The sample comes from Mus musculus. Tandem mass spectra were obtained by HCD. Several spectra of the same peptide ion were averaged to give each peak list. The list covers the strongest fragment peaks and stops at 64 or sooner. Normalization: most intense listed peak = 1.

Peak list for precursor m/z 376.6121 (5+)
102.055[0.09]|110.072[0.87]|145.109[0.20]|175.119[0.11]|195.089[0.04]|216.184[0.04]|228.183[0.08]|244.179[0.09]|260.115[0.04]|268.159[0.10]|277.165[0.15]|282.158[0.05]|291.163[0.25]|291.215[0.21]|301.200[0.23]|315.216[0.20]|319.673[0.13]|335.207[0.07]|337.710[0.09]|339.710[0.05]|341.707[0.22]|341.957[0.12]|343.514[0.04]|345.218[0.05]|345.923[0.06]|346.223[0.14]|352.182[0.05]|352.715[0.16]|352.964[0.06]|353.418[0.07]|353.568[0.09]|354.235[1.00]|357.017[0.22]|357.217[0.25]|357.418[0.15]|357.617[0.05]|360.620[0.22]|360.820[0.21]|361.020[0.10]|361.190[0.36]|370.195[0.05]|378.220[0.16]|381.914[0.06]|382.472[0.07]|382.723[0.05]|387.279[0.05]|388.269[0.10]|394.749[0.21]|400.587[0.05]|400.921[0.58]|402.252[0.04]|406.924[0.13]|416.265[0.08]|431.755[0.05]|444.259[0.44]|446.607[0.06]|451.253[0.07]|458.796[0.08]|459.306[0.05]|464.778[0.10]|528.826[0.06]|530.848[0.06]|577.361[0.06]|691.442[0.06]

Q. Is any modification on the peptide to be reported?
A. Yes, it carries an iTRAQ 4-plex tag on the N-terminus, phosphorylation on T6, an iTRAQ 4-plex tag on K8 and an iTRAQ 4-plex tag on K12.

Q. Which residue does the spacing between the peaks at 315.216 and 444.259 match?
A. The spacing of 129.043 matches glutamate (E), whose residue mass is 129.043.

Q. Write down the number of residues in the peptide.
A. Peptide length = 12 residues.

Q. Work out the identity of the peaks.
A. 102.055: imm. E | 110.072: imm. H | 145.109: whole tag | 195.089: int. HG | 216.184: a1 | 244.179: b1 | 282.158: b4-H2O++ | 291.163: b4++ | 291.215: y1 | 315.216: b2 | 319.673: b5++ | 337.710: y4-NH3++ | 346.223: y4++ | 354.235: y6+++ | 357.017: parent-H3PO4^5 | 357.217: parent-H3PO4^5 iso1 | 357.418: parent-H3PO4^5 iso2 | 357.617: parent-H3PO4^5 iso3 | 361.190: b6-H3PO4++ | 416.265: a3 | 444.259: b3 | 530.848: y6++ | 577.361: y3-NH3 | 691.442: y4

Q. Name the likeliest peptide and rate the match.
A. {"[iTRAQ4plex]-VAEHGT[Phospho]PK[iTRAQ4plex]PFRK[iTRAQ4plex]": 0.99}

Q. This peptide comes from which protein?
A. Rho guanine nucleotide exchange factor 12 (Arhgef12, Q8R4H2), residues 731 to 742.

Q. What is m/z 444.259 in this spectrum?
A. The identity of the m/z 444.259 peak is b3: the first 3 residues (VAE), charge 1+.

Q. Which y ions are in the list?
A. y1, y4 and y6.